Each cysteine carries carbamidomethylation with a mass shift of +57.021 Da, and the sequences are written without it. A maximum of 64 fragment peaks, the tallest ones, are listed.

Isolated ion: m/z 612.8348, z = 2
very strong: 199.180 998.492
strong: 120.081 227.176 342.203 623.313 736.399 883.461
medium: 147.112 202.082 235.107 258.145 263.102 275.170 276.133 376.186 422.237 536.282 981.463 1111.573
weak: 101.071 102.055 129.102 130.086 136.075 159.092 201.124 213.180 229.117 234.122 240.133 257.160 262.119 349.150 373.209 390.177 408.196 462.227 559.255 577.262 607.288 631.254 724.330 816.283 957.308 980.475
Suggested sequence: LIDFLSNFQK (99%)
Mods: none; Chemical formula: C58H89N13O16; Explained intensity: 93%; Backbone bonds with an ion: 9 of 9; Source protein: Calcium-binding protein 39-like (cab39l, Q5U373); Position in protein: 298-307; Protein's organism: Danio rerio; Observed mass: 1223.655 Da; Order not fixed by the main ion series: none
Peaks accounted for:
ion	m/z
imm(Q)	101.071
imm(F)	120.081
y1-H2O	129.102
y1-NH3	130.086
y1	147.112
a2	199.180
int. LS	201.124
int. SN	202.082
b2	227.176
int. ID	229.117
int. NF-CO	234.122
int. DF-CO	235.107
y2-H2O	257.160
y2-NH3	258.145
int. NF	262.119
int. DF	263.102
y2	275.170
int. FQ	276.133
b3	342.203
int. SNF	349.150
int. IDF	376.186
int. NFQ	390.177
y3	422.237
y4	536.282
y5	623.313
y6	736.399
y7	883.461
y8-H2O	980.475
y8-NH3	981.463
y8	998.492
y9	1111.573

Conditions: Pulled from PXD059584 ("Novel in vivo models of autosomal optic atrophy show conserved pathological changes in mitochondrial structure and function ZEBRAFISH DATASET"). The sample was sourced from Danio rerio. Conditions of this sample: material: larval heads. Enzyme: trypsin. Acquisition instrument: Q Exactive. Processing: isotope clusters collapsed and converted to charge 1; other peaks left as measured.